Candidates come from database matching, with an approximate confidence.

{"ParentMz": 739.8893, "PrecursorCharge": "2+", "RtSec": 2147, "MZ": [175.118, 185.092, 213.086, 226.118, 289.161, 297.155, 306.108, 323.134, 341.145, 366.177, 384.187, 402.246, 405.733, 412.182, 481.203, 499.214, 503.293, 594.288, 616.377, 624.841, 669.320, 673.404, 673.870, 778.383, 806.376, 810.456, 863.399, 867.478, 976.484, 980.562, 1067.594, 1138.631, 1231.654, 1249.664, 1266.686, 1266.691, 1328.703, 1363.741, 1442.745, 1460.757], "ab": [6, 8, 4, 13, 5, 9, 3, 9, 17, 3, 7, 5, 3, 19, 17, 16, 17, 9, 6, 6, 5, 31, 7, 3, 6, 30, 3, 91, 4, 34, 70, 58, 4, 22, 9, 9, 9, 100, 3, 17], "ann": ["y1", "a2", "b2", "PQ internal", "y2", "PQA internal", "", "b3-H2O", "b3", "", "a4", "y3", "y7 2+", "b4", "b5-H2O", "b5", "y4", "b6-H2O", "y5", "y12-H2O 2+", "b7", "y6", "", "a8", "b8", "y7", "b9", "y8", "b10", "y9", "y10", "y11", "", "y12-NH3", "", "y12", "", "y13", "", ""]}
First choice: DPQASIGHGITINR (0.99)
PTMs: none
Chemical formula: C62H103N21O21
Bonds covered: 13 of 13
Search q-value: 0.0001
From protein: Arginine deiminase (arcA, P63553)
Species: Staphylococcus aureus
Measured neutral mass: 1477.764 Da
Order not shown by the fragments: none

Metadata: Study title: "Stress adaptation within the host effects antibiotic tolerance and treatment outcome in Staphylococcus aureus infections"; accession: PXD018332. Species: Staphylococcus aureus. Sample details: extract: insoluble protein fraction, trypsin digest. Digest: trypsin. Spectra from Q Exactive.